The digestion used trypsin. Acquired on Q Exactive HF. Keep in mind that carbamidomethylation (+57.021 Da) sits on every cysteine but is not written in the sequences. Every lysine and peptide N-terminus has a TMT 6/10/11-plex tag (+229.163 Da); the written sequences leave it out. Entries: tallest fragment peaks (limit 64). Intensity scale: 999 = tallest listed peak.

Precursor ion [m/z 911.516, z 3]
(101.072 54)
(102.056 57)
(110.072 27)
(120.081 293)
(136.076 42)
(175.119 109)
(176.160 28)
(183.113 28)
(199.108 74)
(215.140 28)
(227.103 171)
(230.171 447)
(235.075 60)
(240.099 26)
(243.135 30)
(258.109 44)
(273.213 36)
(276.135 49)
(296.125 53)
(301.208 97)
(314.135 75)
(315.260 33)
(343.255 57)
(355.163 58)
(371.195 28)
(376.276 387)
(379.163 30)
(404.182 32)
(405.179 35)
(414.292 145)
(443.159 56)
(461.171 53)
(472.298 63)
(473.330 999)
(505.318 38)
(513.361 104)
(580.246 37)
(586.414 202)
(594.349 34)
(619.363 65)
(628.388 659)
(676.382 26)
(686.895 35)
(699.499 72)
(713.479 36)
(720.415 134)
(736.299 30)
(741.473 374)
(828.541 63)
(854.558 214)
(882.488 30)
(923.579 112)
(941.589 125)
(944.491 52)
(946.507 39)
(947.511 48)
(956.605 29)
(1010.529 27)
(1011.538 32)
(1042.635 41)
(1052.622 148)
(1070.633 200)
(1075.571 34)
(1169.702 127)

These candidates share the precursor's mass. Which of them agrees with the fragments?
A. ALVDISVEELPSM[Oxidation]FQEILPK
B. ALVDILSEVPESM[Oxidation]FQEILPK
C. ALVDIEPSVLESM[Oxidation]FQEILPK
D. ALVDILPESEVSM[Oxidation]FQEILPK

B - ALVDILSEVPESM[Oxidation]FQEILPK. A count of matched b and y ions gives 11 for A, 15 for B, 11 for C and 12 for D.

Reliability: 0.99
Matched peaks:
m/z 473.330: y2
m/z 628.388: b4
m/z 230.171: whole tag
m/z 376.276: y1
m/z 741.473: b5
m/z 120.081: imm(F)
m/z 854.558: b6
m/z 586.414: y3
m/z 1070.633: b8
m/z 227.103: internal-PE
m/z 1052.622: b8-18
m/z 414.292: b2
m/z 1169.702: b9
m/z 941.589: b7
m/z 923.579: b7-18
m/z 513.361: b3
m/z 301.208: b1
m/z 314.135: internal-PES
m/z 199.108: internal-PE-28
m/z 699.499: y4
m/z 828.541: y5
m/z 235.075: internal-SM[Oxidation]
m/z 102.056: imm(E)
m/z 101.072: imm(Q)
m/z 296.125: internal-PES-18
m/z 461.171: internal-PESM[Oxidation]
m/z 276.135: internal-FQ
m/z 258.109: internal-QE
m/z 1042.635: a8
m/z 713.479: a5
m/z 273.213: a1
m/z 405.179: internal-FQE
m/z 243.135: internal-EI
m/z 736.299: internal-PESM[Oxidation]FQ
m/z 956.605: y6
m/z 215.140: internal-EI-28
m/z 371.195: internal-QEI
m/z 240.099: internal-QE-18